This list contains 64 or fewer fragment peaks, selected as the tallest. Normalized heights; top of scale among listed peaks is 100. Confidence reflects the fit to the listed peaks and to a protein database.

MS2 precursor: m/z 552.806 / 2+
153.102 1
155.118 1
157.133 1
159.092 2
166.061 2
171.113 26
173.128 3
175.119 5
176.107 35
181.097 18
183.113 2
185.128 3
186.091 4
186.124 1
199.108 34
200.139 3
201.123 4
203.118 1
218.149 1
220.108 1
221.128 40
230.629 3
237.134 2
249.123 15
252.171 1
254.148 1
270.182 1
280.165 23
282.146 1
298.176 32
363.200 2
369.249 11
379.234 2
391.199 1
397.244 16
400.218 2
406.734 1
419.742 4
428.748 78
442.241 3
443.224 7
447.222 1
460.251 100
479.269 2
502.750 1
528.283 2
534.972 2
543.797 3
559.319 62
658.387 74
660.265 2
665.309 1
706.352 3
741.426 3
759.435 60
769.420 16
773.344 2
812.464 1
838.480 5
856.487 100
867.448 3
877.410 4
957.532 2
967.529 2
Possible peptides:
1. FTPTVVPTSR | near certain, 99%
Modified residues: none
Theoretical neutral mass: 1103.5975 Da
Explained intensity: 86%
Measured neutral mass: 1103.597 Da
Stretches of unproven order: T8-S9
Ions assigned: y1 = 175.119, y3 = 363.200, y4 = 460.251, y5 = 559.319, y5^2+ = 280.165, y6 = 658.387, y7 = 759.435, y8 = 856.487, y8^2+ = 428.748, y9 = 957.532, y9^2+ = 479.269, b2 = 249.123, b4 = 447.222, y4-H2O = 442.241, y4-NH3 = 443.224, y7-H2O = 741.426, y8-H2O = 838.480, y8-H2O^2+ = 419.742, b5-H2O = 528.283, a2 = 221.128, parent-H2O^2+ = 543.797, int(TP-CO) = 171.113, int(TV-CO) = 173.128, int(TP-H2O) = 181.097, int(TV-H2O) = 183.113, int(TP) = 199.108, int(TV) = 201.123, int(PTV) = 298.176, int(PTVV) = 397.244

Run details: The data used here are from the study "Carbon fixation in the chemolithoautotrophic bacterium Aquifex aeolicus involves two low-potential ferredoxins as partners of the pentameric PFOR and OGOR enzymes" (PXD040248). Material from Aquifex aeolicus was analysed. Conditions of this sample: strain: VF5; material: cells; medium: SME mineral medium with thiosulfate under H2/CO2; time: late exponential phase; extract: total protein extract (5% SDS), S-Trap digestion. Cleavage enzyme: trypsin. Spectra from Q Exactive, fragmentation method HCD.